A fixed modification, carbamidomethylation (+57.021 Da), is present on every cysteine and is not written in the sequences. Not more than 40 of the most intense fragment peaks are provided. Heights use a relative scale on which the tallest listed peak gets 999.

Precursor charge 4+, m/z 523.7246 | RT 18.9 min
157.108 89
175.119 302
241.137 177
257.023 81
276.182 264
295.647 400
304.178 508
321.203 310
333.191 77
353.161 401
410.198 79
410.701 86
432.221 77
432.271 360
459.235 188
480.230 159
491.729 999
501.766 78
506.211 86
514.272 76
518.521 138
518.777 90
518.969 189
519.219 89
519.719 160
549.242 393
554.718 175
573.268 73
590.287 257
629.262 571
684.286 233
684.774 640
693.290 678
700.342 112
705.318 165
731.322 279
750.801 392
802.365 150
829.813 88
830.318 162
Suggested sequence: RFKCDQCDYACRQER
Est. probability: 90%
Chemical formula: C83H130N30O28S3
Theoretical neutral mass: 2090.8833 Da
Protein: Transcriptional repressor CTCF (CTCF, P49711)
Protein's organism: Homo sapiens
Observed mass: 2090.869 Da
Order not shown by the fragments: R1-F2, A10-R12, Q13-E14
Assignments: {"157.11": "y1-H2O+", "175.12": "y1+", "276.18": "a2+", "304.18": "b2+", "410.20": "y6++", "432.22": "y3+", "432.27": "b3+", "491.73": "y7++", "519.22": "precursor-H2O++++", "549.24": "y8++", "629.26": "y9++", "684.29": "y10-H2O++", "684.77": "y10-NH3++", "693.29": "y10++", "731.32": "y5-NH3+", "750.80": "y11++", "802.37": "y6-NH3+"}

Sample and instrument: The sample was obtained from Homo sapiens. Sample conditions: strain: U2OS; treatment: hydroxyurea; time: 2 h; extract: His10-SUMO-2 conjugate purification (denaturing). Proteins were digested with trypsin. Fragmentation technique: HCD.